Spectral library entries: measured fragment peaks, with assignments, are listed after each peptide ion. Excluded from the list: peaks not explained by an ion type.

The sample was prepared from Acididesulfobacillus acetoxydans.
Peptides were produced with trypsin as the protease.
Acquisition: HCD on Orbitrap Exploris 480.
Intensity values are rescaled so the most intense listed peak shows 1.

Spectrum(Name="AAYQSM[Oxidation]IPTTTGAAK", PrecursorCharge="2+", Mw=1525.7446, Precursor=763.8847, mz=[101.071, 129.102, 136.077, 143.081, 292.130, 306.144, 346.211, 434.205, 521.235, 529.265, 602.302, 746.409, 859.484, 1006.518, 1093.563, 1221.616], i=[0.074, 0.178, 0.290, 0.054, 0.199, 0.075, 0.056, 0.065, 0.051, 0.065, 0.071, 1.000, 0.140, 0.160, 0.280, 0.058], label=["imm Q", "y1-H2O", "imm Y", "b2", "int. YQ", "b3", "y4", "b4", "b5", "int. PTTTGA", "y12-H2O^2+", "y8", "y9", "y10", "y11", "y12"])
P(correct): 99%

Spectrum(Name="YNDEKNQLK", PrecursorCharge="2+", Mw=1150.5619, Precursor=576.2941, mz=[129.103, 130.087, 136.076, 147.114, 260.199, 261.088, 278.115, 371.222, 393.142, 437.739, 486.246, 494.759, 502.302, 567.781, 630.396, 759.440, 874.470, 892.385, 971.483, 988.508], i=[0.221, 0.123, 1.000, 0.231, 0.072, 0.072, 0.164, 0.064, 0.090, 0.123, 0.095, 0.384, 0.172, 0.226, 0.172, 0.177, 0.435, 0.091, 0.120, 0.215], label=["y1-H2O", "y1-NH3", "imm Y", "y1", "y2", "b2-NH3", "b2", "y6-H2O^2+", "b3", "y7^2+", "y8-NH3^2+", "y8^2+", "y4", "parent-NH3^2+", "y5", "y6", "y7", "b7", "y8-NH3", "y8"])
P(correct): 99%

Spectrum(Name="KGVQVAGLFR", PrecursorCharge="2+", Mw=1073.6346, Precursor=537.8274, mz=[101.108, 120.081, 169.098, 175.120, 186.125, 285.195, 396.230, 492.297, 512.321, 529.319, 563.331, 662.403, 753.472, 790.463, 889.524, 929.524, 946.553], i=[0.086, 0.261, 0.098, 0.285, 0.144, 0.142, 0.147, 0.196, 0.091, 0.327, 0.479, 0.444, 0.077, 0.514, 0.330, 0.074, 1.000], label=["a1", "imm F", "b2-NH3", "y1", "b2", "b3", "b4-NH3", "y4", "b5", "parent-NH3^2+", "y5", "y6", "b8", "y7", "y8", "y9-NH3", "y9"])
P(correct): 99%